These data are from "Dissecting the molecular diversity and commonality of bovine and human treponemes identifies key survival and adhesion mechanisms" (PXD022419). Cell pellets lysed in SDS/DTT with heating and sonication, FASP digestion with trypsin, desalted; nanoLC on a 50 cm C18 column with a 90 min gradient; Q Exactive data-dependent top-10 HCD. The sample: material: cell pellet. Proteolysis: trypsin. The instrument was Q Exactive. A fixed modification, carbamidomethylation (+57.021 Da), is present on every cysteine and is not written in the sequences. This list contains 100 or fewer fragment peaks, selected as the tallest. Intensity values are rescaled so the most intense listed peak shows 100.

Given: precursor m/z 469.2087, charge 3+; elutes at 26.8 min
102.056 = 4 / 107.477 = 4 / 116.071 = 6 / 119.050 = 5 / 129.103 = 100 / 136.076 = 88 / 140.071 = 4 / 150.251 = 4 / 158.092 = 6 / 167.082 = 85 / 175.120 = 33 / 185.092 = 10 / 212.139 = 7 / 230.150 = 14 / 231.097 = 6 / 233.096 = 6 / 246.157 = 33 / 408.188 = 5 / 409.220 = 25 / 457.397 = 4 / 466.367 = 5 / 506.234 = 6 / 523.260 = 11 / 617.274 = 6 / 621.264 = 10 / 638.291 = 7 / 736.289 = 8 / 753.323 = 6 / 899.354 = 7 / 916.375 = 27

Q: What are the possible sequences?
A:
1. EMTKYDDNYAR, 99%

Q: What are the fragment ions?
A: {"102.056": "a1", "136.076": "immonium Y", "158.092": "y1-NH3", "175.120": "y1", "212.139": "int TK-H2O", "230.150": "int TK", "233.096": "a2", "246.157": "y2", "409.220": "y3", "506.234": "y4-NH3", "523.260": "y4", "621.264": "y5-NH3", "638.291": "y5", "736.289": "y6-NH3", "753.323": "y6", "899.354": "y7-NH3", "916.375": "y7"}

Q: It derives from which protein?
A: Extracellular solute-binding protein (HMPREF9195_01649, A0AA87TEN7, Treponema medium), residues 427 to 437.

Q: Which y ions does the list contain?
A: y1, y2, y3, y4, y5, y6 and y7.

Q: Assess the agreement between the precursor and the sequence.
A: Calc. m/z 469.2066, error +4.5 ppm.